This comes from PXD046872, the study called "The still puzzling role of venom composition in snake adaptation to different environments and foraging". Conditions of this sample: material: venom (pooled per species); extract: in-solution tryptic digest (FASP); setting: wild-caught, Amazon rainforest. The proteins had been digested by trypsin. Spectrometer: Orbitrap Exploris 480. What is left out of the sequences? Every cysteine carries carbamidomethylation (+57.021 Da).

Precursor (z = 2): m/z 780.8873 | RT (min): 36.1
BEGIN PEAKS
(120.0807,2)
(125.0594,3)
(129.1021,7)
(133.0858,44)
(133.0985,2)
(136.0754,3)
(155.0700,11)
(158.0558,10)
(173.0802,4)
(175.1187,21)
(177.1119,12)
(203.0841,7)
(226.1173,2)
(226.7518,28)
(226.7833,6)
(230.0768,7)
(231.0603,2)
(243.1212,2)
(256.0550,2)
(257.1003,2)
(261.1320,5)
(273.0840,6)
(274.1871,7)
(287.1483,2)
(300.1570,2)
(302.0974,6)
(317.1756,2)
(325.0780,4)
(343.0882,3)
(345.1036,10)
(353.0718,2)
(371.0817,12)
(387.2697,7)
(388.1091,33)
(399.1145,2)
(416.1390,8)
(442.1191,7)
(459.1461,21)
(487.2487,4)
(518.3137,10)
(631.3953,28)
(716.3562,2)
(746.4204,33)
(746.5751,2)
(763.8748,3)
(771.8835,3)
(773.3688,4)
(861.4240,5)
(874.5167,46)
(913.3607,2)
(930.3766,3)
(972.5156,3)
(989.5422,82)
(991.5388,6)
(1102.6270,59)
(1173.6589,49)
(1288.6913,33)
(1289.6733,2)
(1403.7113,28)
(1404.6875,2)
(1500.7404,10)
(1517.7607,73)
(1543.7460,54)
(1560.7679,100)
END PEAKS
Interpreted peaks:
ion	m/z
y1	175.1187
y2	274.1871
y3	387.2697
y4	518.3137
y5	631.3953
y6	746.4204
y7	874.5167
y8	989.5422
y9	1102.6270
y10	1173.6589
y11	1288.6913
y12	1403.7113
b1	158.0558
b2	273.0840
b3	388.1091
b4	459.1461
b8	930.3766
y8-17	972.5156
b2-17	256.0550
b3-17	371.0817
b4-17	442.1191
prec-18(2+)	771.8835
prec	1560.7679
DD internal	231.0603
DAL internal	300.1570
DDA internal	302.0974
Proposed peptides:
  [Carbamyl]-NDDALDKDLMLVR (prob. 80%)
Observed mass: 1559.760 Da